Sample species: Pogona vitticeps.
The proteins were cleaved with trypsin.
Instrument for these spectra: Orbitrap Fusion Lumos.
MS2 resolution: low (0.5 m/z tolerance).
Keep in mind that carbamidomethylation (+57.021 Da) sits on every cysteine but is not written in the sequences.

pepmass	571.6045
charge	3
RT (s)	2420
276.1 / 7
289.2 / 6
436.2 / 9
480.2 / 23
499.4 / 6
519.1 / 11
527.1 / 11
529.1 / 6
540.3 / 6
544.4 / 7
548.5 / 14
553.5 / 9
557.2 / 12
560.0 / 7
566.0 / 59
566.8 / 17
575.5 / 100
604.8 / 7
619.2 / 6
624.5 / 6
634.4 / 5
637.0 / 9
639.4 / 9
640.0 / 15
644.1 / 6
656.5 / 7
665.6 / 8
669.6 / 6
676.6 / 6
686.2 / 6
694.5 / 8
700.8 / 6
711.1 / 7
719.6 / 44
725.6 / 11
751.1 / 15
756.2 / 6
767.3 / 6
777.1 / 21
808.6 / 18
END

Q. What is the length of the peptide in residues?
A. Residues: 14.

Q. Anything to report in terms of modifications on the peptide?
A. No, nothing to report.

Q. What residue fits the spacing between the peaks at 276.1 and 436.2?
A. A difference of 160.1 is observed; it matches cysteine (C) with carbamidomethylation, residue mass 160.0.

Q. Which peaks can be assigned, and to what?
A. 575.5 y10²⁺; 566.0 p-H2O³⁺; 719.6 y12²⁺; 480.2 y12³⁺; 777.1 y13²⁺; 519.1 b8²⁺; 527.1 y9²⁺; 639.4 y11²⁺; 436.2 b3; 276.1 b2; 676.6 y6

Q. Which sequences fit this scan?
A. CDCKPGYRFTPVGR - 0.99

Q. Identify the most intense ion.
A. The peak at m/z 575.5 is the ion y10²⁺, which here means the last 10 residues (PGYRFTPVGR), charge 2+.

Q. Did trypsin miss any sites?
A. n = 1; after R8.

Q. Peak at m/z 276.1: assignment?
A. The ion b2 accounts for m/z 276.1: the first 2 residues (CD), charge 1+.

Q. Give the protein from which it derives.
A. Fibrillin-1 isoform X1 (FBN1, A0ABM5EYF8), residues 1882 to 1895.